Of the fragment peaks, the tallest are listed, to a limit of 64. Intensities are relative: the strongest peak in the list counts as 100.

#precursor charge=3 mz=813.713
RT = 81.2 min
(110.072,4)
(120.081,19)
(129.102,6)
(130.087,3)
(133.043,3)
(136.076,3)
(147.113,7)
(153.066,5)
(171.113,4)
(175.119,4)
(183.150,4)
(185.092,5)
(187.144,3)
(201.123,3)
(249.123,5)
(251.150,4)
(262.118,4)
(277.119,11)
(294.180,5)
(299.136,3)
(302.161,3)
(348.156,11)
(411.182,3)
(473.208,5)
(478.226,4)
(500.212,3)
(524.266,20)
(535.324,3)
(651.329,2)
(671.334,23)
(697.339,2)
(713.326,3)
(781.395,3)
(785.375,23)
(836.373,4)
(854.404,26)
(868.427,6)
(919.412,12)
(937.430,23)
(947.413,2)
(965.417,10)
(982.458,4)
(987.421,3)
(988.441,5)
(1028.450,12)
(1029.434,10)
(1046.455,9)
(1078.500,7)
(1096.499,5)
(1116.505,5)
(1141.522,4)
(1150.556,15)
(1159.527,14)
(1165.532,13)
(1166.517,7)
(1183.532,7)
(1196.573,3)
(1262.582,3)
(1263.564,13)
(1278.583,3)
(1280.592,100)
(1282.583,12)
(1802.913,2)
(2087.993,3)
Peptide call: HLC[Carbamidomethyl]IFNC[Carbamidomethyl]TLPSNNSMDQIFK, probability 0.99
Molecular formula: C105H163N29O32S3
Monoisotopic mass: 2438.1181 Da
Explained intensity: 65%
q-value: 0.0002
Protein match: Male fertility factor kl3 (kl-3, A8Y5B7)
Annotated peaks:
y(1): 147.113
y(2): 294.180
y(4): 535.324
y(6): 781.395
y(7): 868.427
y(8): 982.458
y(9): 1096.499
y(10): 1183.532
y(11): 1280.592
y(12)++: 697.339
b(2): 251.150
b(3): 411.182
b(4): 524.266
b(5): 671.334
b(6): 785.375
b(7)++: 473.208
b(8): 1046.455
b(9): 1159.527
y(1)-H2O: 129.102
y(1)-NH3: 130.087
y(9)-H2O: 1078.500
y(10)-H2O: 1165.532
y(10)-NH3: 1166.517
y(11)-H2O: 1262.582
y(11)-NH3: 1263.564
b(8)-H2O: 1028.450
b(8)-NH3: 1029.434
b(9)-H2O: 1141.522
int(PS): 185.092
int(FN): 262.118
int(PSN): 299.136
int(PSNNS): 500.212
imm. H: 110.072
imm. F: 120.081
imm. C(cam): 133.043

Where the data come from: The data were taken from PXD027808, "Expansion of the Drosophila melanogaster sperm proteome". Organism of origin: Drosophila melanogaster. Digested with trypsin. MS/MS acquired on Q Exactive.